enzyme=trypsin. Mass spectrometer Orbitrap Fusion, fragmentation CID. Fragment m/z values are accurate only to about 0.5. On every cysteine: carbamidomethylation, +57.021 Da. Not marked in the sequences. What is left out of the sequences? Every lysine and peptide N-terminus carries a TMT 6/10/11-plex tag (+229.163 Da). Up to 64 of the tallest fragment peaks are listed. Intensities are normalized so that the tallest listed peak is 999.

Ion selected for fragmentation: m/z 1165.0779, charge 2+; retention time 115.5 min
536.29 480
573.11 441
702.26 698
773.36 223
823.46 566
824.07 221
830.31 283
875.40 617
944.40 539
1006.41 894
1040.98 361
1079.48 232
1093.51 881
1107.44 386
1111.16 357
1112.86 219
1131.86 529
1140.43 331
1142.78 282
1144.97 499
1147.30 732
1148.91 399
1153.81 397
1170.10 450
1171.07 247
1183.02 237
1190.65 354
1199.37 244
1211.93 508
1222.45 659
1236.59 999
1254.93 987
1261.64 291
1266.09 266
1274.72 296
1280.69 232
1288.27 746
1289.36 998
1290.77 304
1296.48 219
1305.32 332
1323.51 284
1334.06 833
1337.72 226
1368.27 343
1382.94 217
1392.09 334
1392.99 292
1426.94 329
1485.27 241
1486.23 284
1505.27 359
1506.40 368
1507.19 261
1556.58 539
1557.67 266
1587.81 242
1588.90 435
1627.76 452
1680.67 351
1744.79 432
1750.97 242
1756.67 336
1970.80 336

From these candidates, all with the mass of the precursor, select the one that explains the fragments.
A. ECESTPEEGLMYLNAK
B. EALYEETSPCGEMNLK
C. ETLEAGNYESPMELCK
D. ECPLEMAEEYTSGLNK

Option C. The counts of b and y ions that match are 1 for A, 1 for B, 17 for C and 2 for D.

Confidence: confident
Marked peaks:
| m/z | ion |
|---|---|
| 536.29 | y2 |
| 1006.41 | y6 |
| 1093.51 | y7 |
| 1222.45 | y8 |
| 1556.58 | y11 |
| 1627.76 | y12 |
| 1756.67 | y13 |
| 1970.80 | y15 |
| 573.11 | b3 |
| 702.26 | b4 |
| 773.36 | b5 |
| 830.31 | b6 |
| 944.40 | b7 |
| 1107.44 | b8 |
| 1236.59 | b9 |
| 1323.51 | b10 |
| 1680.67 | b13 |
| 1079.48 | a8 |
| 1557.67 | y11+i |